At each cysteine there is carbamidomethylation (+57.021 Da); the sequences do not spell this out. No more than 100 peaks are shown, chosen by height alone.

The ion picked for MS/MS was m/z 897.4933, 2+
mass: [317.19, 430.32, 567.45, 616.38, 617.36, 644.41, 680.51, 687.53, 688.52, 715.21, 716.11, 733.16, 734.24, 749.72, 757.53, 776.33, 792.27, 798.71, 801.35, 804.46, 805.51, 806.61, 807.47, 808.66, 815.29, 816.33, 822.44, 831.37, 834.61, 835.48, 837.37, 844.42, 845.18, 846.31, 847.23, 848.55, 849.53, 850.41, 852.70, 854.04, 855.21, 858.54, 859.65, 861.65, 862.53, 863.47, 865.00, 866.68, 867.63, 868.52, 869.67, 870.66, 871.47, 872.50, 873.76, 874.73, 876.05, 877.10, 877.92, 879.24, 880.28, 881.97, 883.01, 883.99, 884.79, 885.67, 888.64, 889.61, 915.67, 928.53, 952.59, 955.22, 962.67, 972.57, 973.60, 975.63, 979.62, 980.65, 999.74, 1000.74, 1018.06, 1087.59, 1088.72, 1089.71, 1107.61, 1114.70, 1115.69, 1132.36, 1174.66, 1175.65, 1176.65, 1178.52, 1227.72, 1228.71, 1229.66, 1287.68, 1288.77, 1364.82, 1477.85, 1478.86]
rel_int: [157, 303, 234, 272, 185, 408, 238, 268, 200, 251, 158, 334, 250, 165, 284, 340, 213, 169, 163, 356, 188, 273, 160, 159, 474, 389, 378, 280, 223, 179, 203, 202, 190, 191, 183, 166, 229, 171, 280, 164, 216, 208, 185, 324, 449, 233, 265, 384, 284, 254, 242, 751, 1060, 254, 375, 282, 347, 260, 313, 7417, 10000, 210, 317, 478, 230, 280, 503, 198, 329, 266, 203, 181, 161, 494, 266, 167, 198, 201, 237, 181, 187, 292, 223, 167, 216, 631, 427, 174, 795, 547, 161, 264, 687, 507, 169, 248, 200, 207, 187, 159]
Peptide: DAGPLLLDALQAWLAAR
Probability correct: 0.90
Chemical formula: C82H132N22O23 | Monoisotopic mass: 1792.9836 Da | Mass error: -6.4 ppm | Bond coverage: 7 of 16 | From protein: Pentacotripeptide-repeat region of PRORP domain-containing protein (CHLRE_16g649800v5, A0A2K3CSU9) | Location: 857-873 | Organism: Chlamydomonas reinhardtii | Precursor neutral mass: 1792.972 Da
Ion assignments:
1227.72	y11
1114.70	y10
1228.71	y11 iso1
1115.69	y10 iso1
866.68	b9
430.32	y4
616.38	y5
687.53	y6
928.53	y8
680.51	b7
999.74	y9
567.45	b6
1107.61	b11
1364.82	b13
1000.74	y9 iso1

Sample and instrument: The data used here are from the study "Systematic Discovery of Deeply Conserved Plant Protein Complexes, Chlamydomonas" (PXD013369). The sample is from Chlamydomonas reinhardtii. Digestion protease: trypsin. The fragment scans are low resolution (about ±0.5 m/z).